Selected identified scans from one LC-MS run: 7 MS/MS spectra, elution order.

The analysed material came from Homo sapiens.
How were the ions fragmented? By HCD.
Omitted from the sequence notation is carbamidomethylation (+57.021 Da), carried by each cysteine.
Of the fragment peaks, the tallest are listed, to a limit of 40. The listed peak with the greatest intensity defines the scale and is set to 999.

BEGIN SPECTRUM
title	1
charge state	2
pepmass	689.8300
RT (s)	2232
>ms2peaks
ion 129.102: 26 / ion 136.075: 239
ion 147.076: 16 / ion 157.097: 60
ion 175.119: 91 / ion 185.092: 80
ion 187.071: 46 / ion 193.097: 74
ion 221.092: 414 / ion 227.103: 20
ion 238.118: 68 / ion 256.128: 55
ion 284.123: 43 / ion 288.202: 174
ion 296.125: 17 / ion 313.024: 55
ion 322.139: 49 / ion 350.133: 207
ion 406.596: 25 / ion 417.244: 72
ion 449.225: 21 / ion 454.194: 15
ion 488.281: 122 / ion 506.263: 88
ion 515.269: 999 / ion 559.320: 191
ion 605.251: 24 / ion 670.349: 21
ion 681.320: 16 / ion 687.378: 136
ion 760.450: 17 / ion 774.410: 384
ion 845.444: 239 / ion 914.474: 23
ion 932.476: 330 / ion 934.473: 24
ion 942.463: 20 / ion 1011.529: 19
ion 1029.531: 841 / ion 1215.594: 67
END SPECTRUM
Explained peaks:
136.075	Y immonium
157.097	int PS-CO
175.119	y1
185.092	int PS
187.071	int GE
193.097	a2
221.092	b2
227.103	int EP
238.118	int PSA-H2O
256.128	int PSA
284.123	int GEP
288.202	y2
322.139	a3
350.133	b3
417.244	y3
488.281	y4
506.263	y10-H2O^2
515.269	y10^2
559.320	y5
605.251	b6
670.349	y6-NH3
681.320	precursor-NH3^2
687.378	y6
774.410	y7
845.444	y8
914.474	y9-H2O
932.476	y9
1029.531	y10
1215.594	y12
Peptide call: YGEPSASQAAELR
Match probability: 0.99

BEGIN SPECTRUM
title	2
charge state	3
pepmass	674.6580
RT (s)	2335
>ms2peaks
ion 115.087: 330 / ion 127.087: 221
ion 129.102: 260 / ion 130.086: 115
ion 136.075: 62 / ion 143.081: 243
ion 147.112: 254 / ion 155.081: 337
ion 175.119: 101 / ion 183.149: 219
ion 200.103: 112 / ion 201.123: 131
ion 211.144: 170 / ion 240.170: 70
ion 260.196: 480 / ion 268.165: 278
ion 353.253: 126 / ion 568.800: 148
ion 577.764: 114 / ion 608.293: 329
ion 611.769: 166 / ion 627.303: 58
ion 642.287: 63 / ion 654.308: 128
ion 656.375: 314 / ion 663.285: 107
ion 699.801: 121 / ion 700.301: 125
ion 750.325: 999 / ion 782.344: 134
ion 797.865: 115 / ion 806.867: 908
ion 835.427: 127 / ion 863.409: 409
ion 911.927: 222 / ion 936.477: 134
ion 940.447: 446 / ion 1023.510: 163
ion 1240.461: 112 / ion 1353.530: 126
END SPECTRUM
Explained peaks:
115.087	a2
127.087	int GP-CO
143.081	b2
155.081	int GP
183.149	int PL-CO
200.103	b3
211.144	int PL
268.165	int GPL
577.764	y9^2
608.293	y15^3
627.303	y16^3
642.287	y10^2
699.801	y11^2
700.301	y11^2 M+1
750.325	y12^2
797.865	y13-H2O^2
806.867	y13^2
863.409	y14^2
911.927	y15^2
940.447	y16^2
Peptide call: AAGPLLTDECRTLQ(deam)SCKT
Match probability: 0.90

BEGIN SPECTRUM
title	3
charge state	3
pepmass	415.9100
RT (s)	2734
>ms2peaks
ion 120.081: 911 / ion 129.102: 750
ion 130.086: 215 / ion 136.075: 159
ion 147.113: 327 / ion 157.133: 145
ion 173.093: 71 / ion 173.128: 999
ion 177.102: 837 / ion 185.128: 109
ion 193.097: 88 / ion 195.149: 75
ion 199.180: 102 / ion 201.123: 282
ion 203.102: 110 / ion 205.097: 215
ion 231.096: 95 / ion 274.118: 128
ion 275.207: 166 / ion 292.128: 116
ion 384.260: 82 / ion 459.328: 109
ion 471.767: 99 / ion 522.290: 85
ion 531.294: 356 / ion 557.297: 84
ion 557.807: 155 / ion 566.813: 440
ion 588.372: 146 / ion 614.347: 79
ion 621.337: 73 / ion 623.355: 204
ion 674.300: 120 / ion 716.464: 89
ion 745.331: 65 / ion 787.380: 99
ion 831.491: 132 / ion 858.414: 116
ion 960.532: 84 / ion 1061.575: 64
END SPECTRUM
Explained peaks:
129.102	y1-H2O
130.086	y1-NH3
147.113	y1
157.133	a2
185.128	b2
275.207	y2
459.328	y4
471.767	y8-H2O^2
522.290	y9-H2O^2
531.294	y9^2
557.807	y10-H2O^2
566.813	y10^2
588.372	y5
623.355	precursor^2
716.464	y6
787.380	b7
831.491	y7
858.414	b8
960.532	y8
1061.575	y9
Peptide call: LATEDKEALKK
Match probability: 0.90

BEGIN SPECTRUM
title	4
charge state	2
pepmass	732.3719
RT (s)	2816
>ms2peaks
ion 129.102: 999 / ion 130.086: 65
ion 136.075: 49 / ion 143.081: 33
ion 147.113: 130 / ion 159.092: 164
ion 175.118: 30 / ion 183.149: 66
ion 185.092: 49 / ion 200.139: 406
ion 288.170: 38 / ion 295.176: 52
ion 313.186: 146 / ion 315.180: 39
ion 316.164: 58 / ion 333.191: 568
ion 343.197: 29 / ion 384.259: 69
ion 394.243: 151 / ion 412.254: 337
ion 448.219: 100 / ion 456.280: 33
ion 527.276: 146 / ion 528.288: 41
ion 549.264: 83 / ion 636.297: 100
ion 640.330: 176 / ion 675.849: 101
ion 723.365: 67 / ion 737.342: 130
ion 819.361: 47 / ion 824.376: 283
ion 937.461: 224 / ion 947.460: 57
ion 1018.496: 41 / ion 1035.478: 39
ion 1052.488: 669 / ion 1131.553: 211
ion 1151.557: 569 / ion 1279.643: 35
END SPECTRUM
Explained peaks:
129.102	y1-H2O
130.086	y1-NH3
147.113	y1
159.092	W immonium
185.092	b2
200.139	int AK
295.176	b3-H2O
313.186	b3
315.180	y2-H2O
316.164	y2-NH3
333.191	y2
343.197	int KVD
384.259	a4
394.243	b4-H2O
412.254	b4
448.219	y3
456.280	int KVDL
527.276	b5
549.264	y4
636.297	y5
640.330	y11^2
675.849	y12^2
723.365	precursor-H2O^2
737.342	y6
824.376	y7
937.461	y8
1052.488	y9
1131.553	b11
1151.557	y10
1279.643	y11
Peptide call: (ac)-AAKVDLSTSTDWK
Match probability: 0.99

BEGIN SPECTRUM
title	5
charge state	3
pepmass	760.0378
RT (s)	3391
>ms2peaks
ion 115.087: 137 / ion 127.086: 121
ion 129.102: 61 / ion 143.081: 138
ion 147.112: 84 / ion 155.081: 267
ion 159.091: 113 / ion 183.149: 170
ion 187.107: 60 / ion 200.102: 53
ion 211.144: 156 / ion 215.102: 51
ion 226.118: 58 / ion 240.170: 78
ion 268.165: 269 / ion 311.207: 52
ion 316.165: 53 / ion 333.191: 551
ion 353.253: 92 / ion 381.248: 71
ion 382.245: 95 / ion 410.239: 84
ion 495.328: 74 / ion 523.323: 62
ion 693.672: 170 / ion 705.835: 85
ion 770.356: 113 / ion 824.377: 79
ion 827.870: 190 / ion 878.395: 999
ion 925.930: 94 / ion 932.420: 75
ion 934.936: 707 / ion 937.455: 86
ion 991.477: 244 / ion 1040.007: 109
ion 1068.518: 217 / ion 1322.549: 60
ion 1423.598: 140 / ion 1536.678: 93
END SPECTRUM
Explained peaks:
115.087	a2
127.086	int GP-CO
143.081	b2
155.081	int GP
183.149	int PL-CO
200.102	b3
211.144	int PL
226.118	int AGP
268.165	int GPL
381.248	int GPLL
382.245	a5
410.239	b5
495.328	a6
523.323	b6
693.672	y18^3
705.835	y12^2
770.356	y13^2
827.870	y14^2
878.395	y15^2
925.930	y16-H2O^2
934.936	y16^2
991.477	y17^2
1040.007	y18^2
1068.518	y19^2
Peptide call: AAGPLLTDECRTLQ(deam)SCKTGKA
Match probability: 0.90

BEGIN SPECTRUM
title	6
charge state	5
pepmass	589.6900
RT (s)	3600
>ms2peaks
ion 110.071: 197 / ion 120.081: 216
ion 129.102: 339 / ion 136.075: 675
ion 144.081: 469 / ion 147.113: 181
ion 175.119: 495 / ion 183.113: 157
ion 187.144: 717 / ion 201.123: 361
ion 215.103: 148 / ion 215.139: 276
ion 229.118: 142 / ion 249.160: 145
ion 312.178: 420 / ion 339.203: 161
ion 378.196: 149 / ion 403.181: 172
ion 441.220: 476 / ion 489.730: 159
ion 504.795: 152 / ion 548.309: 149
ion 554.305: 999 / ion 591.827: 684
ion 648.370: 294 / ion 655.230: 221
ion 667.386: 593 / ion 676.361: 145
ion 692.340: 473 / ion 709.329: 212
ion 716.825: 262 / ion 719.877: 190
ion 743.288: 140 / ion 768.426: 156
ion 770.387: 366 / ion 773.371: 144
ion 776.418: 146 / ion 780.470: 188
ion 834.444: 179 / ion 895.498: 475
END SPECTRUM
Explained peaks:
110.071	H immonium
136.075	Y immonium
175.119	y1
183.113	int LS-H2O
201.123	int LS
229.118	int LD
312.178	y2
403.181	int SSLD
441.220	y3
504.795	y8^2
548.309	y9^2
554.305	y4
591.827	y10^2
648.370	y11^2
667.386	y5
780.470	y6
895.498	y7
Peptide call: (ac)-GEPSASQAAELRSCYLSSLDLLLEHR
Match probability: 0.90

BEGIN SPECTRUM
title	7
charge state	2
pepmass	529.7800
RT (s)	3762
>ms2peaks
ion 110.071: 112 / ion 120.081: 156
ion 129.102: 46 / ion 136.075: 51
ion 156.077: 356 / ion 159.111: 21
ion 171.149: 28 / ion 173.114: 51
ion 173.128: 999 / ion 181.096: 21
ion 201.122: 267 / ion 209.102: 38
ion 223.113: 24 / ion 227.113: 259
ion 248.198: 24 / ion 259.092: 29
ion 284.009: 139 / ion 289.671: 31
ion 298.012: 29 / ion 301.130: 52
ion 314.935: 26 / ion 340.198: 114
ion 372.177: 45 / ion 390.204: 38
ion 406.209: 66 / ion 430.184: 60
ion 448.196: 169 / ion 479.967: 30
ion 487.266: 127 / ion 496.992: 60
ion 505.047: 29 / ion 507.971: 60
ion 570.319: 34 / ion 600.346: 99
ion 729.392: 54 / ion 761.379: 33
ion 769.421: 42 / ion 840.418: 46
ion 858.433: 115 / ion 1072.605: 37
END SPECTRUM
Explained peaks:
110.071	H immonium
120.081	F immonium
156.077	y1
173.128	a2
201.122	b2
209.102	y2-H2O
227.113	y2
259.092	int Q(deam)E
340.198	y3
372.177	int LQ(deam)E
390.204	int ELF
487.266	y4
600.346	y5
729.392	y6
840.418	y7-H2O
858.433	y7
Peptide call: SLQ(deam)ELFLAH
Match probability: 0.99